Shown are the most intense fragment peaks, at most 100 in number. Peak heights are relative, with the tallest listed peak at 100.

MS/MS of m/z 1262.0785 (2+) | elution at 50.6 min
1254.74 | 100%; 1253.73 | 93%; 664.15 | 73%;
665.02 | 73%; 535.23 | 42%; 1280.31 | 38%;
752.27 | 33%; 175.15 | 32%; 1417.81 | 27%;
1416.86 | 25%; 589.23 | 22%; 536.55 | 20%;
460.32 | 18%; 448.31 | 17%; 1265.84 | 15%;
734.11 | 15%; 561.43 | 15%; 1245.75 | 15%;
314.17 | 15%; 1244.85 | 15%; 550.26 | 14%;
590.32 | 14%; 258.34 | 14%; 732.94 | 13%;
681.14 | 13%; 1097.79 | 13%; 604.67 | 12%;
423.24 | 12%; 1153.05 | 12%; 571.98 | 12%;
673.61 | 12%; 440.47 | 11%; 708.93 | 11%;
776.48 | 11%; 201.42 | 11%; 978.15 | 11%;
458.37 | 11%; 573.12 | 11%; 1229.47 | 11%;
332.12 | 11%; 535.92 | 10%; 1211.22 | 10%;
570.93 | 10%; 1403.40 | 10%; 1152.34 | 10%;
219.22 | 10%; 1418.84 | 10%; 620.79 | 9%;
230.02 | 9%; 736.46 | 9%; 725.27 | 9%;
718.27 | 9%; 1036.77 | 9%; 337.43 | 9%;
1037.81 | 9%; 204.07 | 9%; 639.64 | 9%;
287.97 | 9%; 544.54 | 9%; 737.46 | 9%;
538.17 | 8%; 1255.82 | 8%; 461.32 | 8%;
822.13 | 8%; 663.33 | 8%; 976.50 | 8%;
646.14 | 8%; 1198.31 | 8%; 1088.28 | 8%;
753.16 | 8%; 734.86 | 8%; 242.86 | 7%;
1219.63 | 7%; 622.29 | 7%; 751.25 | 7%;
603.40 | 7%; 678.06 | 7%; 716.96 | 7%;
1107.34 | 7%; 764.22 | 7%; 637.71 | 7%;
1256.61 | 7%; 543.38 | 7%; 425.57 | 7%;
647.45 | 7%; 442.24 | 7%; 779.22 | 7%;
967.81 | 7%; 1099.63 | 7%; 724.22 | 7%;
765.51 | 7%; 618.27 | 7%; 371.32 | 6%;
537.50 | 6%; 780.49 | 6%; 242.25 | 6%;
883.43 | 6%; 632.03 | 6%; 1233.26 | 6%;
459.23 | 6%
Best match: MSIQEYELIHQDKEDESC(cam)LR
Probability correct: 99%
Alternative assignments: none
Modified residues: carbamidomethylation on C18; Molecular formula: C105H167N29O39S2; Calculated monoisotopic mass: 2522.1417 Da; Precursor mass error: +0.3 ppm; Bonds covered: 13 of 19; Precursor neutral mass: 2522.142 Da; Residues the ladder does not order: M1-S2, H10-E14, C18-L19
Peaks accounted for:
y1 175.15
b2 219.22
b3-H2O 314.17
b3 332.12
b4-H2O 442.24
y3 448.31
b4 460.32
y4 535.23
a5 561.43
b5 589.23
y5-NH3 647.45
y5 664.15
y11++ 708.93
a6 724.22
b6 752.27
b6 iso1 753.16
y12++ 765.51
y6 779.22
y13++ 822.13
b8-H2O 976.50
y18++ 1153.05
y11 1416.86
y11 iso1 1417.81

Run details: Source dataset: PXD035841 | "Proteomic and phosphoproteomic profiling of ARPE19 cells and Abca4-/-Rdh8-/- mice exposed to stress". Species listed for the study: Homo sapiens and Mus musculus. The sample: genotype: Abca4-/-Rdh8-/- double knockout; material: retina. Digestion: trypsin. Spectra from Orbitrap Fusion Lumos, fragmentation method HCD. Low-resolution MS/MS; allow 0.5 m/z on fragment masses.